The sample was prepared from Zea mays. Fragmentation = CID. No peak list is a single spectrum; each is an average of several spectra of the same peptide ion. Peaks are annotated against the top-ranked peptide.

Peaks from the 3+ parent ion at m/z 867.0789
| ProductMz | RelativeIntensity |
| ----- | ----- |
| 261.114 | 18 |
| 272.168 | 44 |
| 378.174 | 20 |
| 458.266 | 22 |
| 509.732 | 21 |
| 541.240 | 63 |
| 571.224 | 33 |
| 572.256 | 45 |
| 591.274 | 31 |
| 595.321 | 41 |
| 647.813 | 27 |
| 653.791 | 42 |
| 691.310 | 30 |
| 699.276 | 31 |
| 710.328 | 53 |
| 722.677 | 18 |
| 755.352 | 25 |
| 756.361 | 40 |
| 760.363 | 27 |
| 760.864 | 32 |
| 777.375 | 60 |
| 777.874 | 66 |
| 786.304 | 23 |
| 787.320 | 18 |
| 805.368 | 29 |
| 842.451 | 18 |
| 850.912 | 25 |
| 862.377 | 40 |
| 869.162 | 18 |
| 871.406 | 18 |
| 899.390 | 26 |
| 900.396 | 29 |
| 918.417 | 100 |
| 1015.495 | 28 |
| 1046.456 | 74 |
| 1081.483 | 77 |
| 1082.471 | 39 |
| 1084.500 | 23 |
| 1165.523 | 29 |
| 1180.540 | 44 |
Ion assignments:
mz,ion
918.417,y7+
1081.483,y8+
1046.456,b9+
777.874,y12++ M+1
541.240,y8++
777.375,y12++
710.328,b12++
572.256,b10++
1180.540,y9+
272.168,y2+
653.791,b11++
595.321,y5+
1082.471,y8+ M+1
571.224,b5+
699.276,b6+
900.396,y7-H2O+
899.390,b8+
850.912,y13++
755.352,y6+
786.304,b7+
458.266,y4+
378.174,y6++
787.320,b7+ M+1
871.406,a8+
Sequences that fit:
  SVSC(+57.02)HQSLFPYLVYYC(+57.02)HSVPR: confident
PTMs: carbamidomethylation on C4 and carbamidomethylation on C16
Formula: C118H171N31O32S2
Calculated monoisotopic mass: 2598.2148 Da
Share of listed intensity explained: 70%